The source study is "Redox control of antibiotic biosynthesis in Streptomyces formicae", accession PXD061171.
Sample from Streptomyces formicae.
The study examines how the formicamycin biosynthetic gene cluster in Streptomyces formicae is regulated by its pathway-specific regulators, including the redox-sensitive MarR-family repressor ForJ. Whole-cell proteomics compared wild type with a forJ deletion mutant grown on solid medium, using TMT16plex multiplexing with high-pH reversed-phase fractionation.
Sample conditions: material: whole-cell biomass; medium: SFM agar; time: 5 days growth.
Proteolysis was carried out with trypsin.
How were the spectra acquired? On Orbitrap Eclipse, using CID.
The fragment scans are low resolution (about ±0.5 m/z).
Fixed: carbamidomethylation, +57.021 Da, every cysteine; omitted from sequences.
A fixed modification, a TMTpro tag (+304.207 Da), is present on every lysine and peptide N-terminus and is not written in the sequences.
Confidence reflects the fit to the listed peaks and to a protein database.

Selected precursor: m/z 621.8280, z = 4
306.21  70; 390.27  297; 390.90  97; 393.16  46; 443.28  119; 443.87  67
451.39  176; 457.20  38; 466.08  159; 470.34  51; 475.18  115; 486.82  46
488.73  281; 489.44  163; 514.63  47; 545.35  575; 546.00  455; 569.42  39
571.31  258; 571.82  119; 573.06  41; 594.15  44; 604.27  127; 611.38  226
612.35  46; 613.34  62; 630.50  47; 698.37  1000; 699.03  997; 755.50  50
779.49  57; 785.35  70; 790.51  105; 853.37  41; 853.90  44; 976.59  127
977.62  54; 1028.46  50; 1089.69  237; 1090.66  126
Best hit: VLLCWLPACGACPACK, confident
Molecular formula: C97[13C]14H180N24[15N]4O27S4 | Precursor mass error: +0.9 ppm | Intensity explained: 50% | Source protein: Alcohol dehydrogenase (KY5_2365c, A0A291Q7B1) | Protein's organism: Streptomyces formicae | Residues whose order the peaks leave open: V1-L3, P7-A11, P13-A14
Fragment ions:
ion	m/z
y2++	306.21
y4++	390.27
y1	451.39
y5++	470.34
a2	489.44
b6++	545.35
y2	611.38
y2 isotope	612.35
b3	630.50
y10++	698.37
y4	779.49
b4	790.51
b12++	853.37
b5	976.59
b5 isotope	977.62
b6	1089.69
b6 isotope	1090.66